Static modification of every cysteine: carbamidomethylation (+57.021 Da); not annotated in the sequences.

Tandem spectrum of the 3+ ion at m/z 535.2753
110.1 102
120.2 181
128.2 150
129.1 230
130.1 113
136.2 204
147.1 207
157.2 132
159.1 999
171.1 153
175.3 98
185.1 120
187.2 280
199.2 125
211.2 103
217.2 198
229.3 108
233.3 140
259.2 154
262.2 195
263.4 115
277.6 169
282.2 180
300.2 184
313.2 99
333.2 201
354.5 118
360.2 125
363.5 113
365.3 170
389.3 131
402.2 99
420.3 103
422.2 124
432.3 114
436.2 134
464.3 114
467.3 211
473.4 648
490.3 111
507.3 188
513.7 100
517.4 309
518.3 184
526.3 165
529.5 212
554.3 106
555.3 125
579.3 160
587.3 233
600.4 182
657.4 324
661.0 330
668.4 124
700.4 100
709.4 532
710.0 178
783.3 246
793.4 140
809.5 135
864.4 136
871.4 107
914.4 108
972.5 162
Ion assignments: y1 147.1, y2 262.2, y3 333.2, y4 432.3, y5 579.3, y7 793.4, y8 864.4, y12^2+ 661.0, y13^2+ 709.4, y13^3+ 473.4, b2 187.2, y1-H2O 129.1, a2 159.1, immonium H 110.1, immonium F 120.2
Proposed peptide: SVPFDGHATLFVADK
Match probability: 99%
Modified residues: none
Formula: C74H110N18O22
Mass error: -0.1 ppm
Share of listed intensity explained: 38%
Cleavages seen: 9 of 14
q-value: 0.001
Specificity: one end was not made by the enzyme
Order not shown by the fragments: S1-V2, F4-H7, T9-L10

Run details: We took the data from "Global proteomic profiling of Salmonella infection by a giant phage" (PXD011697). Sample conditions: organism: Salmonella enterica serovar Typhimurium; material: cells; medium: M9CA medium with glucose. Proteolytic enzyme: trypsin. What were the spectra measured on? Orbitrap Fusion Lumos. Low-resolution MS/MS; allow 0.5 m/z on fragment masses.